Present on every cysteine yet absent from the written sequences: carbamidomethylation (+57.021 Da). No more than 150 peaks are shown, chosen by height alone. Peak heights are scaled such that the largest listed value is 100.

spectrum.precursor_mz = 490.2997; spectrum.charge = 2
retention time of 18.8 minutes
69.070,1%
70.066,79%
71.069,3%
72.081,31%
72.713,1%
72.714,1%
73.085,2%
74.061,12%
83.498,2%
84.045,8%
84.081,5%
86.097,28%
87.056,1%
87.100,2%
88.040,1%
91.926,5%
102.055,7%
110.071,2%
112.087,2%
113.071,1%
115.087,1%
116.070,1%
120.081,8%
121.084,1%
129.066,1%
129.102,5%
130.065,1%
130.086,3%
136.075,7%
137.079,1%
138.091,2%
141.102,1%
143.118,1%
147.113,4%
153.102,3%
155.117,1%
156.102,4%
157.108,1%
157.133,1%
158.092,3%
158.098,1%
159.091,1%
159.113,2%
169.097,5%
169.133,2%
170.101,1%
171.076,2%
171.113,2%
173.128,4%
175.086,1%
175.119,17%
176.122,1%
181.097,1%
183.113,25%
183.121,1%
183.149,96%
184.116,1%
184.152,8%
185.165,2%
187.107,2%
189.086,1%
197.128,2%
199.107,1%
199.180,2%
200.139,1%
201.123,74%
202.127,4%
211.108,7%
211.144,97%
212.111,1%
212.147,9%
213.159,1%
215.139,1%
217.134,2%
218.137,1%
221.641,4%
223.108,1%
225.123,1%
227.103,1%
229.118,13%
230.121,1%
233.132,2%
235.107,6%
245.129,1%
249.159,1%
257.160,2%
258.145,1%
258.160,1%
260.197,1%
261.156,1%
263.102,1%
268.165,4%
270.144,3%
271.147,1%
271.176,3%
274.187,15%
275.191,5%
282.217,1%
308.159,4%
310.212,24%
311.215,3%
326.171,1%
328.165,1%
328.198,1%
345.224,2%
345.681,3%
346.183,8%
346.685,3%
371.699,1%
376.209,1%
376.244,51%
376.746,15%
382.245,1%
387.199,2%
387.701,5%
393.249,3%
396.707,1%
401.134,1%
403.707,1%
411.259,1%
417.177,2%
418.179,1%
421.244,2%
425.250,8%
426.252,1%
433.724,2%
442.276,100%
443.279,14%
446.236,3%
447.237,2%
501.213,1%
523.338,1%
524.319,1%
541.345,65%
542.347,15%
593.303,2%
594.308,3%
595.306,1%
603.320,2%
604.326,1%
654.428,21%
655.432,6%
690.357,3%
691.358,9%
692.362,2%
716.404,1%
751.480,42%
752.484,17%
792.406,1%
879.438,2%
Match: EVPIVPAVR (99%)
Modifications: none
Monoisotopic mass: 978.5862 Da
Mass error: -1.4 ppm
Explained intensity: 82%
Bonds covered: 7 of 8
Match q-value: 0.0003
Protein match: YbbR family protein (Cthe_1165, A3DEL8)
Annotation:
imm P: 70.066
imm P 13C: 71.069
imm V: 72.081
imm V 13C: 73.085
imm E-H2O: 84.045
imm L/I: 86.097
imm L/I 13C: 87.100
a1+: 102.055
imm R-NH3: 112.087
internal-PA-CO: 141.102
internal-AV-CO: 143.118
y1-H2O+: 157.108
y1-NH3+: 158.092
internal-PA: 169.097
internal-VP-CO: 169.133
internal-PA 13C: 170.101
internal-AV: 171.113
y1+: 175.119
y1+ 13C: 176.122
internal-PI-CO: 183.149
internal-PI-CO 13C: 184.152
internal-IV-CO: 185.165
internal-VP: 197.128
a2+: 201.123
a2+ 13C: 202.127
b2-H2O+: 211.108
internal-PI: 211.144
b2-H2O+ 13C: 212.111
internal-PI 13C: 212.147
internal-IV: 213.159
y4++: 221.641
b2+: 229.118
b2+ 13C: 230.121
y2-NH3+: 257.160
internal-VPA: 268.165
y5++: 271.176
y2+: 274.187
y2+ 13C: 275.191
b3-H2O+: 308.159
internal-VPI: 310.212
internal-VPI 13C: 311.215
b3+: 326.171
y3-NH3+: 328.198
y3+: 345.224
y7++: 376.244
y7++ 13C: 376.746
b4-H2O+: 421.244
y4-NH3+: 425.250
y4-NH3+ 13C: 426.252
y4+: 442.276
y4+ 13C: 443.279
y5-NH3+: 524.319
y5+: 541.345
y5+ 13C: 542.347
y6+: 654.428
y6+ 13C: 655.432
y7+: 751.480
y7+ 13C: 752.484

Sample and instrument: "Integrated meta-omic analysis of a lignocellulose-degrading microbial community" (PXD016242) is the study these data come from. Experimental condition: organism: SEM1b microbial consortium (Ruminiclostridium thermocellum, Coprothermobacter proteolyticus, Methanothermobacter thermautotrophicus and others); material: cells from culture; medium: spruce cellulose medium; time: 18 h. Protease used: trypsin. The fragmentation method was HCD, and the measurements were made on Q Exactive.